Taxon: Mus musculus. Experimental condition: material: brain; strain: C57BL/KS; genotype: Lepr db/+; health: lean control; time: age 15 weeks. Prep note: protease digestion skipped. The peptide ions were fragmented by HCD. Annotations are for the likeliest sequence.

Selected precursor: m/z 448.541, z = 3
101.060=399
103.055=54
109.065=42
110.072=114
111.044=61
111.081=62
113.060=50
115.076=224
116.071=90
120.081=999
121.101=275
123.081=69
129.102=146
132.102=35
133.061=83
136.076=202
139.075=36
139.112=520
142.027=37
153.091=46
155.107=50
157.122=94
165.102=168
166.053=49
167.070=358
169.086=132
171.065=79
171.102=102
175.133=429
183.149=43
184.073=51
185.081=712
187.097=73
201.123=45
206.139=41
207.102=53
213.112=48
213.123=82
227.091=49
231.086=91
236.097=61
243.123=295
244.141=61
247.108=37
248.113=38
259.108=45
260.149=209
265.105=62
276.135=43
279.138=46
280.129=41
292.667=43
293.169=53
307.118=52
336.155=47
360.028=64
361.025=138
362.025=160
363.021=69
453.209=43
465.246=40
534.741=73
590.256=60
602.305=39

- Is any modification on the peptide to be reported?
  Modifications to report: none.

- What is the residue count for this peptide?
  11 residues long.

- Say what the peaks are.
  y1 +N	133.061
y2 +F	280.129
y4 +GK	465.246
y5 +H	602.305
y8(2+) +DST	453.209
y9(2+) +Y	534.741
b2 +FQ	276.135
y10-NH3(2+)	590.256
b2-NH3	259.108
immonium H	110.072
immonium F	120.081
immonium Y	136.076

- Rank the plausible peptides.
  FQYDSTHGKFN
Estimated confidence: 0.99

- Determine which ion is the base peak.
  The signal at m/z 120.081 is annotated immonium F: the immonium ion of phenylalanine.

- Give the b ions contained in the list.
  b2.

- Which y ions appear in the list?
  y1, y2, y4, y5, y8 and y9.

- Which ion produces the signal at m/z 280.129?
  It is y2 at m/z 280.129: the last 2 residues (FN), charge 1+.